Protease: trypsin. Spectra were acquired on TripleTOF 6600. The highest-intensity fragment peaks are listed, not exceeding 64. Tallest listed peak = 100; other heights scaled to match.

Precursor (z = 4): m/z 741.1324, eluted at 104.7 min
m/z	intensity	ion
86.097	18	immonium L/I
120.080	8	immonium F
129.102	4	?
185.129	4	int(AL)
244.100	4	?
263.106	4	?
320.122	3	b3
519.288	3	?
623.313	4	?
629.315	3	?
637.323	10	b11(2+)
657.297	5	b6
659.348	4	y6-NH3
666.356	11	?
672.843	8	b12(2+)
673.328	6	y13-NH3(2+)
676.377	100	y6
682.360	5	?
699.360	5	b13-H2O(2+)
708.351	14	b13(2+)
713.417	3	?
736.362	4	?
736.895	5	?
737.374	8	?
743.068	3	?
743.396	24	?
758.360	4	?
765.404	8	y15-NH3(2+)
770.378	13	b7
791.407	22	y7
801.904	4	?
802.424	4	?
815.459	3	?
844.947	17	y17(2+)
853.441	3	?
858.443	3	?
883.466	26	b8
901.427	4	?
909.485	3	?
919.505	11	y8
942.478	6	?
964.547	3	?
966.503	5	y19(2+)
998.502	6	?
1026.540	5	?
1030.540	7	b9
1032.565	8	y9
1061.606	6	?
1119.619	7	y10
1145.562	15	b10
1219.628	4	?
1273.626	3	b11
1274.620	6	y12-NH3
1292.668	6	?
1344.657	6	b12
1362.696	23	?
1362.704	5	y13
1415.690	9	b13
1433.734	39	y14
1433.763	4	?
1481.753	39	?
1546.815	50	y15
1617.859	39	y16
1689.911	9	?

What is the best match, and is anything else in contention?
FGDLSHILFDQAALAAGDSLKDPAAYVR
How sure: confident, 99%

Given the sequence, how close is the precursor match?
Computed m/z 741.1331, giving -0.9 ppm error.

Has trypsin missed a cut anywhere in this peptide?
1: after K21.

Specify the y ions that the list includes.
y6, y7, y8, y9, y10, y13, y14, y15, y16, y17 and y19.